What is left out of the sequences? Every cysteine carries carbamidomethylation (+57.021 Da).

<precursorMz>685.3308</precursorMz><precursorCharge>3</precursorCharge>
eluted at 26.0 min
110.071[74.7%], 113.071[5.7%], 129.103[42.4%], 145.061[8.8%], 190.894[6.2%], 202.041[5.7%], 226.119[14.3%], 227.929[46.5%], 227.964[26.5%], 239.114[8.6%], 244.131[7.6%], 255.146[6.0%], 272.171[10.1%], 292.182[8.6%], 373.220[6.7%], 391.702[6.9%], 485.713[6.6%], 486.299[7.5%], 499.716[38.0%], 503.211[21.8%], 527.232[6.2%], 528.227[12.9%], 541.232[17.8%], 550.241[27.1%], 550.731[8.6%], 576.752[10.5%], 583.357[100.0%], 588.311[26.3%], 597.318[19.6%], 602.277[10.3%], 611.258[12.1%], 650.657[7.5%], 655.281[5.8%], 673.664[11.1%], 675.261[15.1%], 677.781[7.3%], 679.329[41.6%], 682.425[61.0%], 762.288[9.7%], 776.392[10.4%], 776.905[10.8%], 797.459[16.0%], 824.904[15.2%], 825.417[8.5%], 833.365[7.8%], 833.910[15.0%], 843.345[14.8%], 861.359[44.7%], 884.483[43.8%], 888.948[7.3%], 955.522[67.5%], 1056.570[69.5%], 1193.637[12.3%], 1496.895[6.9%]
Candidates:
1. SGDKDGDSVHTASDVPLTPR (very strong)
Elemental formula: C84H136N26O34 | Precursor error: -0.3 ppm | Explained intensity: 77% | Backbone bonds with an ion: 15 of 19 | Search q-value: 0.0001 | Observed mass: 2052.971 Da
Peak labels:
110.071[74.7%] imm H, 113.071[5.7%] ?, 129.103[42.4%] ?, 145.061[8.8%] b2, 190.894[6.2%] ?, 202.041[5.7%] ?, 226.119[14.3%] ?, 227.929[46.5%] ?, 227.964[26.5%] ?, 239.114[8.6%] int(HT), 244.131[7.6%] int(DK), 255.146[6.0%] y2-NH3, 272.171[10.1%] y2, 292.182[8.6%] y5^2, 373.220[6.7%] y3, 391.702[6.9%] ?, 485.713[6.6%] ?, 486.299[7.5%] y4, 499.716[38.0%] b10^2, 503.211[21.8%] b5, 527.232[6.2%] ?, 528.227[12.9%] ?, 541.232[17.8%] b11-H2O^2, 550.241[27.1%] b11^2, 550.731[8.6%] ?, 576.752[10.5%] b12-H2O^2, 583.357[100.0%] y5, 588.311[26.3%] y11-H2O^2, 597.318[19.6%] y11^2, 602.277[10.3%] ?, 611.258[12.1%] ?, 650.657[7.5%] ?, 655.281[5.8%] ?, 673.664[11.1%] ?, 675.261[15.1%] b7, 677.781[7.3%] b14-H2O^2, 679.329[41.6%] precursor-H2O^3, 682.425[61.0%] y6, 762.288[9.7%] b8, 776.392[10.4%] y15^2, 776.905[10.8%] ?, 797.459[16.0%] y7, 824.904[15.2%] y16-H2O^2, 825.417[8.5%] ?, 833.365[7.8%] a9, 833.910[15.0%] y16^2, 843.345[14.8%] b9-H2O, 861.359[44.7%] b9, 884.483[43.8%] y8, 888.948[7.3%] y17-H2O^2, 955.522[67.5%] y9, 1056.570[69.5%] y10, 1193.637[12.3%] y11, 1496.895[6.9%] ?

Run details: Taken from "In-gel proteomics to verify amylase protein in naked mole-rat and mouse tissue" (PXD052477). The study's record names Mus musculus and Heterocephalus glaber. Sample conditions: extract: in-gel tryptic digest. Proteolysis: trypsin. Data were collected with HCD fragmentation on Orbitrap Exploris 480.